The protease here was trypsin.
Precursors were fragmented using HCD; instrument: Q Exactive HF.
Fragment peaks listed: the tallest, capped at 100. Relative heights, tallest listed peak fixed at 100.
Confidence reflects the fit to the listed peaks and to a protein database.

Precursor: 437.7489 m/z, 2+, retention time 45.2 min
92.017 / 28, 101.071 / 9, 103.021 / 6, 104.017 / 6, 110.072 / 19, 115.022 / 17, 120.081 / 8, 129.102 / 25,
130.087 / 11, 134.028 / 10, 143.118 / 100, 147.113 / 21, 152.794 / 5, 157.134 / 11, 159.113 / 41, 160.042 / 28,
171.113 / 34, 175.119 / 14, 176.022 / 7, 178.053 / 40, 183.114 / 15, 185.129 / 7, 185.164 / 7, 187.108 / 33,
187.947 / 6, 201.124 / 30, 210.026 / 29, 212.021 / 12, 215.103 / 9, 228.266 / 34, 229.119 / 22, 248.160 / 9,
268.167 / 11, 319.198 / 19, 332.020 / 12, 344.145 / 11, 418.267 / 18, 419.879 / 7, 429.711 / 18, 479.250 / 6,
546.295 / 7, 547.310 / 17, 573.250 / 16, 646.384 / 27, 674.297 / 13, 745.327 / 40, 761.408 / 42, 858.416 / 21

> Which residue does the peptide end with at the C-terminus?
Lysine [K].

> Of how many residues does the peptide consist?
Residues: 8.

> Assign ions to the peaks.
[(129.102, "y1-H2O+"), (130.087, "y1-NH3+"), (147.113, "y1+"), (201.124, "a2+"), (229.119, "b2+"), (248.160, "y2+"), (319.198, "y3+"), (344.145, "internal DVE"), (418.267, "y4+"), (547.310, "y5+"), (646.384, "y6+"), (761.408, "y7+")]

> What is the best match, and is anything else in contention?
LDVEVATK
Match probability: 99%

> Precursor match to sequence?
Taking 437.7477 as the calculated m/z, the error equals +2.9 ppm.

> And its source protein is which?
Trifunctional purine biosynthetic protein adenosine-3 (LOC112458747, A0A6J1Q7S3, Temnothorax curvispinosus), residues 547 to 554.